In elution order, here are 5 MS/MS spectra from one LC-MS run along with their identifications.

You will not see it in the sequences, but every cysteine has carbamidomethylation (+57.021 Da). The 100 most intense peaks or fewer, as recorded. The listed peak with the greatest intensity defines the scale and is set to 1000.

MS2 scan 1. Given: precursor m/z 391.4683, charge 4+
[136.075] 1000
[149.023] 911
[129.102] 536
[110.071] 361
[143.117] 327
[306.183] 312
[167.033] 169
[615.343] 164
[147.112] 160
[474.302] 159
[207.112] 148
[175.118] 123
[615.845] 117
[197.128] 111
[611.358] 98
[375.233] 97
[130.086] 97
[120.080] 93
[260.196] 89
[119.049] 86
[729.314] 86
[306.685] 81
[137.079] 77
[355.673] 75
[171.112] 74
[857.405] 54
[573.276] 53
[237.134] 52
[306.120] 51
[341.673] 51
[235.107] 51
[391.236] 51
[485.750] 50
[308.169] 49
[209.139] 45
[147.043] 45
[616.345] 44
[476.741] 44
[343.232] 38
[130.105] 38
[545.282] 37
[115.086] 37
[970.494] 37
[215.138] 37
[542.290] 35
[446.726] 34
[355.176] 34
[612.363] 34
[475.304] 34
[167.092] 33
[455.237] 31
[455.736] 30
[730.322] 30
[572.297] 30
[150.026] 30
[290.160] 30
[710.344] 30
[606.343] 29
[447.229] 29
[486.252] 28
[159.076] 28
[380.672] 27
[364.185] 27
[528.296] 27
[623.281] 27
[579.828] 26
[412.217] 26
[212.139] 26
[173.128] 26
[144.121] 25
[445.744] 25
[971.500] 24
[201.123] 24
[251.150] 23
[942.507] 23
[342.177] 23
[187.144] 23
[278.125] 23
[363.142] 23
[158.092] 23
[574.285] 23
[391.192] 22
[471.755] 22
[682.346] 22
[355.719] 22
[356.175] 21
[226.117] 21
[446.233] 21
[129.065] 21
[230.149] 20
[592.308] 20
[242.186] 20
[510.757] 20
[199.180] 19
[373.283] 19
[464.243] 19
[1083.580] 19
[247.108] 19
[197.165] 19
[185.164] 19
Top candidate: YAVAERAEGDKILK
Probability correct: 0.99
Matched peaks: 136.075: immonium Y, 129.102: y1-H2O, 306.183: a3, 615.343: y11 2+, 147.112: y1, 207.112: a2, 615.845: y11 2+ isotope, 130.086: y1-NH3, 260.196: y2, 137.079: immonium Y isotope, 235.107: b2, 616.345: y11 2+ 2nd isotope, 130.105: y1-H2O isotope, 606.343: y11-H2O 2+, 579.828: y10 2+, 187.144: y3 2+, 242.186: y2-H2O, 373.283: y3

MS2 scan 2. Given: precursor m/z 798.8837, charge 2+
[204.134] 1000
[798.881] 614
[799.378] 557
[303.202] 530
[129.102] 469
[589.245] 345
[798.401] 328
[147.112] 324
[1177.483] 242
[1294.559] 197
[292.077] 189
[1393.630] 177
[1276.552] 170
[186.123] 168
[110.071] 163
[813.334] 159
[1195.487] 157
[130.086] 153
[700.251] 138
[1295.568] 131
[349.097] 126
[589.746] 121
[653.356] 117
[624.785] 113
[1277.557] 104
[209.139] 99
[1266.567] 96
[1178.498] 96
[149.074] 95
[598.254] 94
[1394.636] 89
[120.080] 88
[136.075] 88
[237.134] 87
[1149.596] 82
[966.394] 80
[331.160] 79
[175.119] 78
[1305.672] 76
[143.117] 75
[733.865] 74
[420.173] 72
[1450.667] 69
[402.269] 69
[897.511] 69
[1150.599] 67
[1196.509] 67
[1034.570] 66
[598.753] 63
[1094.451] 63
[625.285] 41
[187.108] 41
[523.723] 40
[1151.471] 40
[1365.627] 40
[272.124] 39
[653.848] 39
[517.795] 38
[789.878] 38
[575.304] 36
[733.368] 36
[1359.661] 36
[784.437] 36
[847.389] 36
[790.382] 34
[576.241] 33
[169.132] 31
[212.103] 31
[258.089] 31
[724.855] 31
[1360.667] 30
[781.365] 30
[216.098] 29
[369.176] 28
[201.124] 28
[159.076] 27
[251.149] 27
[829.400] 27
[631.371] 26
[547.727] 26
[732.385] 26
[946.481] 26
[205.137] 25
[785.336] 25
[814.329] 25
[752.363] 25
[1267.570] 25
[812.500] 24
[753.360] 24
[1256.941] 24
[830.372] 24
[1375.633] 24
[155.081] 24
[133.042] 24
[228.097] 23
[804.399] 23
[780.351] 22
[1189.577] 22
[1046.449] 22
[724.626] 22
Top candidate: MCGVDHIH[Oxidation]AGTVVGK
Probability correct: 0.99
Matched peaks: 204.134: y2, 798.881: p 2+, 799.378: p 2+ isotope, 303.202: y3, 129.102: y1-H2O, 589.245: b11-H2O 2+, 147.112: y1, 1177.483: b11-H2O, 1294.559: b12, 292.077: b2, 1393.630: b13, 1276.552: b12-H2O, 186.123: y2-H2O, 110.071: immonium H, 813.334: b7, 1195.487: b11, 130.086: y1-NH3, 700.251: b6, 1295.568: b12 isotope, 349.097: b3, 589.746: b11-H2O 2+ isotope, 653.356: y13 2+, 1277.557: b12-H2O isotope, 1266.567: a12, 598.254: b11 2+, 1394.636: b13 isotope, 1149.596: y11, 966.394: b8, 1305.672: y13, 1450.667: b14, 402.269: y4, 897.511: y9, 1150.599: y11 isotope, 1034.570: y10, 598.753: b11 2+ isotope, 1094.451: b10, 187.108: y2-NH3, 1365.627: a13, 272.124: internal GVD, 517.795: y10 2+, 789.878: p-H2O 2+, 575.304: y11 2+, 733.368: y14 2+, 784.437: y8, 790.382: p-H2O 2+ isotope, 724.855: y14-NH3 2+, 201.124: internal TV, 159.076: internal GT, 251.149: internal HI, 631.371: y7, 547.727: b10 2+, 205.137: y2 isotope, 785.336: a7, 1267.570: a12 isotope, 1375.633: b13-H2O, 133.042: immonium C(cam)

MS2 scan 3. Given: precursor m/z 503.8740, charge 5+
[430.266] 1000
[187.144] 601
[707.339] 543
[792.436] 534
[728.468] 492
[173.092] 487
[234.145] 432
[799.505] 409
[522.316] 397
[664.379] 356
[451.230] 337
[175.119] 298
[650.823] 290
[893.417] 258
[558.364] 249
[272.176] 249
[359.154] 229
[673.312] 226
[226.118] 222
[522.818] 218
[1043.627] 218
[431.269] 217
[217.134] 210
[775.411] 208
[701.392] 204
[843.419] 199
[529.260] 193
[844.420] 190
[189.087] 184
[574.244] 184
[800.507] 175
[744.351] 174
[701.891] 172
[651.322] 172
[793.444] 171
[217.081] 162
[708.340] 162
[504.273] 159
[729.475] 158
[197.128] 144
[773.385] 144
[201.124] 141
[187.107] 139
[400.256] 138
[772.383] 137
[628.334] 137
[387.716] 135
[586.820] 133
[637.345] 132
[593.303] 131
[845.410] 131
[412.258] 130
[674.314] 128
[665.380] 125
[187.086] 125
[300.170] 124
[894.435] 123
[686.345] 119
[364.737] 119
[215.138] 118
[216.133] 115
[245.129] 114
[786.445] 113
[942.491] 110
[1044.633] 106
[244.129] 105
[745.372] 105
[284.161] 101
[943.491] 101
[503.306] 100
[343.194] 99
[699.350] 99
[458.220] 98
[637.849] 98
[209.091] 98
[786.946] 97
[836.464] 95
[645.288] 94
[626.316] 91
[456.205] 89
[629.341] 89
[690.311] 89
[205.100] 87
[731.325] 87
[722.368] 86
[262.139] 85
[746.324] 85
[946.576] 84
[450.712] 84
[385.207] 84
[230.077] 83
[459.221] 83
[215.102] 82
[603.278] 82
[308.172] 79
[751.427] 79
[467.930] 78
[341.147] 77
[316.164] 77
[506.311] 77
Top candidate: TASENKDVVAVKDDPFAGLKPVSK
Probability correct: 0.99
Matched peaks: 430.266: y4, 728.468: y7, 173.092: b2, 234.145: y2, 799.505: y8, 522.316: y10 2+, 558.364: y5, 359.154: internal KDD, 522.818: y10 2+ isotope, 1043.627: y10, 431.269: y4 isotope, 701.392: y13 2+, 800.507: y8 isotope, 701.891: y13 2+ isotope, 729.475: y7 isotope, 400.256: y8 2+, 628.334: y12-H2O 2+, 637.345: y12 2+, 845.410: b8, 412.258: y4-H2O, 364.737: y7 2+, 216.133: y2-H2O, 786.445: y15 2+, 1044.633: y10 isotope, 284.161: internal PVS, 637.849: y12 2+ isotope, 786.946: y15 2+ isotope, 746.324: b7, 946.576: y9, 385.207: internal DVVA, 459.221: internal SENK, 467.930: y13 3+, 316.164: internal PFA

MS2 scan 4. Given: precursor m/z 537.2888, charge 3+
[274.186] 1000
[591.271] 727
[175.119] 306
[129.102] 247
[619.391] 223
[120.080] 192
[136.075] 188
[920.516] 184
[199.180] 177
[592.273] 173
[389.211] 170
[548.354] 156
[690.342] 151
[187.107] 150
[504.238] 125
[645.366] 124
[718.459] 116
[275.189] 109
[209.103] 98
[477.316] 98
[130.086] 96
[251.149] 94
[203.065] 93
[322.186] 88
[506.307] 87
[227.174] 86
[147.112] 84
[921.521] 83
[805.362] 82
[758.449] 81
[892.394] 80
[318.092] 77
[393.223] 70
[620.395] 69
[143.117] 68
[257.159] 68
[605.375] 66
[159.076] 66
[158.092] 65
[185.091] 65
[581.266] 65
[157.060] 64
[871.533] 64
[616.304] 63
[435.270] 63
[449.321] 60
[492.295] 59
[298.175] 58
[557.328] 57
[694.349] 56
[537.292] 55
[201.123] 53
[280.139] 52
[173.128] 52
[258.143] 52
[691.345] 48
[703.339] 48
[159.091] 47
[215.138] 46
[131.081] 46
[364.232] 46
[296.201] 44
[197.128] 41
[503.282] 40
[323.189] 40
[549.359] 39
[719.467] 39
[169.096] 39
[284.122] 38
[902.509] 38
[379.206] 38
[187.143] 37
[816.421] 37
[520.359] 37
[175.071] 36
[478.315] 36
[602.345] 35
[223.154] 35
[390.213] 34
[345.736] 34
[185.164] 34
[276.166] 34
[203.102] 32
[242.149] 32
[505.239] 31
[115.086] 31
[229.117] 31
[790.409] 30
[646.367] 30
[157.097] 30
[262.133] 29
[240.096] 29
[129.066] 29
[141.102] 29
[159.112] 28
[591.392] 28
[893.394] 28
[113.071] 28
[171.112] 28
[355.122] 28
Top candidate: ILLHAAVSDVSDDVR
Probability correct: 0.99
Matched peaks: 274.186: y2, 591.271: y5, 175.119: y1, 619.391: b6, 920.516: b9, 199.180: a2, 592.273: y5 isotope, 389.211: y3, 548.354: b5, 690.342: y6, 187.107: internal VS, 504.238: y4, 718.459: b7, 275.189: y2 isotope, 209.103: internal HA, 477.316: b4, 251.149: internal LH, 203.065: internal SD, 322.186: internal LHA, 227.174: b2, 921.521: b9 isotope, 805.362: y7, 892.394: y8, 318.092: internal SDD, 393.223: internal LHAA, 620.395: b6 isotope, 143.117: internal AV-CO, 257.159: y2-NH3, 158.092: y1-NH3, 435.270: internal LLHA, 449.321: a4, 280.139: internal HAA, 258.143: internal AVS, 691.345: y6 isotope, 364.232: internal LLH, 323.189: internal LHA isotope, 549.359: b5 isotope, 719.467: b7 isotope, 169.096: internal VS-H2O, 902.509: b9-H2O, 379.206: internal HAAV, 520.359: a5, 175.071: internal SD-CO, 478.315: b4 isotope, 223.154: internal LH-CO, 390.213: y3 isotope, 242.149: internal AAV, 505.239: y4 isotope, 159.112: internal VS-CO, 591.392: a6, 893.394: y8 isotope, 171.112: internal AV

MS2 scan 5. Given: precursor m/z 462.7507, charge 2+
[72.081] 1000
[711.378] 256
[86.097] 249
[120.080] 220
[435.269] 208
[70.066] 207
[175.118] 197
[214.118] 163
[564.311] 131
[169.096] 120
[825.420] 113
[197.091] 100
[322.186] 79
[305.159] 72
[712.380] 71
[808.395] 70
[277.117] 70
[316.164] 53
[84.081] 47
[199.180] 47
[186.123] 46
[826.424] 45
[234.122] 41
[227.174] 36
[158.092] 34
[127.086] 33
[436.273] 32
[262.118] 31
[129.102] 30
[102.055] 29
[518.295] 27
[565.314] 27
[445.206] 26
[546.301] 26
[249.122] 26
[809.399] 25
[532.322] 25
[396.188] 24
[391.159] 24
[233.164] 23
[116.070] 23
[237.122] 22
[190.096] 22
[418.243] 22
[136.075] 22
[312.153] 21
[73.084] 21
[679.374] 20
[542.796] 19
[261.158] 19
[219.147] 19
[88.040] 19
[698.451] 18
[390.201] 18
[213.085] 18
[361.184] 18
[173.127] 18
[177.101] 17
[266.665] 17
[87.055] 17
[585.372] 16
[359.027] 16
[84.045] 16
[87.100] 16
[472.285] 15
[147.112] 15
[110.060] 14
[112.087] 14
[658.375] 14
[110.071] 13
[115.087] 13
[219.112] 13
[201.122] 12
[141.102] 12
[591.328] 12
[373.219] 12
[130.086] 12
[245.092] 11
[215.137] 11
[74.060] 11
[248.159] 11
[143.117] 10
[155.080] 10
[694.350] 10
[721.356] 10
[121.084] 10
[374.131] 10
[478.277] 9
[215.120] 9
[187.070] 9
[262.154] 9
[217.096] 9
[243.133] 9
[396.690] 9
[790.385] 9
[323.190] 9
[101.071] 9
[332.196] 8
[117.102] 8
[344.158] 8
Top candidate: VNFEIFR
Probability correct: 0.99
Matched peaks: 72.081: immonium V, 711.378: y5, 86.097: immonium L/I, 120.080: immonium F, 435.269: y3, 175.118: y1, 214.118: b2, 564.311: y4, 825.420: y6, 197.091: b2-NH3, 322.186: y2, 305.159: y2-NH3, 712.380: y5 isotope, 808.395: y6-NH3, 277.117: internal FE, 186.123: a2, 826.424: y6 isotope, 234.122: internal NF-CO, 158.092: y1-NH3, 436.273: y3 isotope, 262.118: internal NF, 102.055: immonium E, 565.314: y4 isotope, 546.301: y4-H2O, 249.122: internal FE-CO, 809.399: y6-NH3 isotope, 391.159: internal NFE, 233.164: internal IF-CO, 418.243: y3-NH3, 73.084: immonium V isotope, 261.158: internal IF, 390.201: internal FEI, 361.184: b3, 87.055: immonium N, 84.045: immonium E-H2O, 87.100: immonium L/I isotope, 112.087: immonium R-NH3, 215.137: internal EI-CO, 694.350: y5-NH3, 121.084: immonium F isotope, 215.120: b2 isotope, 243.133: internal EI, 323.190: y2 isotope, 344.158: b3-NH3

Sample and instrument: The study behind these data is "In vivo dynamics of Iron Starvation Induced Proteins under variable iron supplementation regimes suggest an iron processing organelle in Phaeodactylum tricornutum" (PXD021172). The sample under study is from Phaeodactylum tricornutum. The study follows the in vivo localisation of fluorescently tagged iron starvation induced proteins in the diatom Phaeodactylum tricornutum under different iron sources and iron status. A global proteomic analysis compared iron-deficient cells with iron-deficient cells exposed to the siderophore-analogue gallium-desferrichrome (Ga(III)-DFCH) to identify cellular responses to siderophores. Experimental condition: material: cells. Protease used: trypsin. Run on Q Exactive Plus.